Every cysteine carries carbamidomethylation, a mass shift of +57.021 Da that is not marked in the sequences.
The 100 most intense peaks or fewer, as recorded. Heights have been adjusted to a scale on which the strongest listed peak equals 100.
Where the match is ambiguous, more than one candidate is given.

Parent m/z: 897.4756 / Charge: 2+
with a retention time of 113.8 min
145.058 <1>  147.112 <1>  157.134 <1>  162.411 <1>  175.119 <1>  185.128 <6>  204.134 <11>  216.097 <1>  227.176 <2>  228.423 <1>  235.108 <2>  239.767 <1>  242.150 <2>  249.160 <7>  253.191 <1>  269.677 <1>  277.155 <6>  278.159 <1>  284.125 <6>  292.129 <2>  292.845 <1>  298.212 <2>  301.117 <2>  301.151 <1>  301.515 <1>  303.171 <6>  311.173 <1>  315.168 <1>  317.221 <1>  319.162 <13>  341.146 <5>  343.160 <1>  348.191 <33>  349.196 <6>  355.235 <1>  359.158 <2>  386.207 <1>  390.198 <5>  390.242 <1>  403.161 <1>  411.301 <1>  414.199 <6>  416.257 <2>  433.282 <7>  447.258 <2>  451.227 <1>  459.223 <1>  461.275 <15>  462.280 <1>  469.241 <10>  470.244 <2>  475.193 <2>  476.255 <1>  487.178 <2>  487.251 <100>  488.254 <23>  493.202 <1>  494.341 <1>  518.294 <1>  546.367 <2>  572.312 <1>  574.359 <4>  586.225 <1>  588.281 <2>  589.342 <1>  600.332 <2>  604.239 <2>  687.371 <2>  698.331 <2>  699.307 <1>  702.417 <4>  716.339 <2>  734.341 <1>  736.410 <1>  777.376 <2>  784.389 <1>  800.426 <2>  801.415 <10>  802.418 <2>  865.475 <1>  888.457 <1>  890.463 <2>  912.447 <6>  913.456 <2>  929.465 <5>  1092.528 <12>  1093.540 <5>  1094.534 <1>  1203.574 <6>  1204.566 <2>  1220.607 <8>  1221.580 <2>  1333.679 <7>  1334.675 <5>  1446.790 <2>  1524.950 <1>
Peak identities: 147.11 = y1, 157.13 = a2, 185.13 = b2, 204.13 = y2, 227.18 = internal LL, 235.11 = internal AY, 242.15 = internal LQ, 249.16 = internal YL-CO, 277.16 = internal YL, 278.16 = internal YL M+1, 284.13 = internal PAD, 292.13 = internal QY, 301.15 = y3-H2O, 315.17 = internal NSI, 319.16 = y3, 341.15 = internal PADG, 348.19 = b3, 349.20 = b3 M+1, 355.24 = internal LLQ, 390.20 = y4, 433.28 = a4, 461.28 = b4, 462.28 = b4 M+1, 469.24 = y5-H2O, 470.24 = y5-H2O M+1, 487.25 = y5, 488.25 = y5 M+1, 493.20 = internal YQNS, 518.29 = internal YLLQ, 546.37 = a5, 574.36 = b5, 600.33 = y6, 687.37 = y7, 702.42 = b6, 784.39 = y8-NH3, 801.42 = y8, 802.42 = y8 M+1, 865.48 = b7, 888.46 = precursor-H2O²⁺, 912.45 = y9-NH3, 913.46 = y9-NH3 M+1, 929.47 = y9, 1092.53 = y10, 1093.54 = y10 M+1, 1094.53 = y10 M+2, 1203.57 = y11-NH3, 1220.61 = y11, 1333.68 = y12, 1334.68 = y12 M+1
Sequence: LAYLLQYQNSIPADGK, secure, 99%
Mass error: +0.4 ppm
Intensity explained: 82%
Bonds covered: 14 of 15
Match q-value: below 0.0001
Protein: DUF481 domain-containing protein (B9G79_17480, A0A1Z3NCQ4)
Neutral mass: 1792.937 Da

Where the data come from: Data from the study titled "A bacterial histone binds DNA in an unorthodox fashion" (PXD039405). Conditions of this sample: organism: Bdellovibrio bacteriovorus; material: cells; extract: whole cell extract; method: Q Exactive, HCD, 120 min gradient. Digestion of the proteins employed trypsin. These are HCD spectra.